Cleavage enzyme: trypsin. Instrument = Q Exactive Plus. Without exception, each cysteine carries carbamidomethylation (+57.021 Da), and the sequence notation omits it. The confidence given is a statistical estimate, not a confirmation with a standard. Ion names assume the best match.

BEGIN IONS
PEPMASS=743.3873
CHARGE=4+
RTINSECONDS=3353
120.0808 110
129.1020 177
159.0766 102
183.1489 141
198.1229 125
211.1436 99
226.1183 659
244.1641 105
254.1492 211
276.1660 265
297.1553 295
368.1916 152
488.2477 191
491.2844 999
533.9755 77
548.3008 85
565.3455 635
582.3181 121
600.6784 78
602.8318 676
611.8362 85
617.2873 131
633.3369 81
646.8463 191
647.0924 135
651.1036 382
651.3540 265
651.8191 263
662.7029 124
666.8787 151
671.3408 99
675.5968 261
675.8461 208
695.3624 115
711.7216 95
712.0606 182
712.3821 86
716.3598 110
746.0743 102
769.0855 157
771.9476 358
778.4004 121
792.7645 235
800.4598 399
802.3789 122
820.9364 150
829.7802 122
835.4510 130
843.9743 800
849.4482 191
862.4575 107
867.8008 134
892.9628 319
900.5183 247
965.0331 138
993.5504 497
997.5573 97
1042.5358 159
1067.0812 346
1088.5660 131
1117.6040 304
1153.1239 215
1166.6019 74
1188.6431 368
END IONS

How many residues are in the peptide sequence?
Residues: 28.

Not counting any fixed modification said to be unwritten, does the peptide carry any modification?
Yes, the following: phosphorylation on S20.

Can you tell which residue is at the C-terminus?
It is arginine (R).

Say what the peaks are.
120.0808 → immonium F
159.0766 → b2
183.1489 → int. LP-CO
198.1229 → int. PQ-CO
211.1436 → int. LP
226.1183 → int. PQ
244.1641 → a3
254.1492 → b3-H2O
297.1553 → int. PQA
368.1916 → int. PQAA
491.2844 → y8(2+)
565.3455 → y5
602.8318 → y11-H3PO4(2+)
633.3369 → y17(3+)
651.8191 → y11(2+)
666.8787 → y12-H3PO4(2+)
675.5968 → y25(4+)
675.8461 → y25(4+) isotope
695.3624 → y19(3+)
771.9476 → y14-H3PO4(2+)
800.4598 → y15-H3PO4(2+)
820.9364 → y14(2+)
843.9743 → y16-H3PO4(2+)
849.4482 → y15(2+)
892.9628 → y16(2+)
900.5183 → y17-H3PO4(2+)
965.0331 → y18-H3PO4(2+)
993.5504 → y19-H3PO4(2+)
1042.5358 → y19(2+)
1067.0812 → y20-H3PO4(2+)
1117.6040 → y21-H3PO4(2+)
1153.1239 → y22-H3PO4(2+)
1166.6019 → y21(2+)
1188.6431 → y23-H3PO4(2+)

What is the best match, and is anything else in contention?
ASLPQAATFGELSGPLKPGS(+79.97)PYRPPVPR
Chance of being right: 0.99
Alternative assignments: nothing close